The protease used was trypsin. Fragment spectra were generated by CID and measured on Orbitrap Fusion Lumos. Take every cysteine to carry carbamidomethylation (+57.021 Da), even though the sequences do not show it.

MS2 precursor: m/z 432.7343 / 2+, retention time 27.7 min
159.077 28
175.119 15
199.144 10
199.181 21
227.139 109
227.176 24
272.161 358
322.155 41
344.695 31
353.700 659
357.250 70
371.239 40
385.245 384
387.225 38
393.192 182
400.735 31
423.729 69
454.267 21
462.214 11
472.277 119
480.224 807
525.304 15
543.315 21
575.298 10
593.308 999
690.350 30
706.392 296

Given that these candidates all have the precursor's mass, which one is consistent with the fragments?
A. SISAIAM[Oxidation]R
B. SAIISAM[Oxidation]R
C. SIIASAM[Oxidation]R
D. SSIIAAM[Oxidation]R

The peptide is SAIISAM[Oxidation]R (B).

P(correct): 0.99
Labelled peaks: [(593.31, "y5"), (480.22, "y4"), (353.70, "y6²⁺"), (385.25, "b4"), (272.16, "b3"), (706.39, "y6"), (393.19, "y3"), (472.28, "b5"), (357.25, "a4"), (423.73, "p-H2O²⁺"), (322.16, "y2"), (400.74, "p-CH4SO²⁺"), (344.70, "y6-H2O²⁺"), (690.35, "b7"), (159.08, "b2"), (227.18, "II internal"), (543.32, "b6"), (199.18, "II-CO internal"), (454.27, "b5-H2O"), (175.12, "y1"), (525.30, "b6-H2O"), (462.21, "y4-H2O"), (575.30, "y5-H2O")]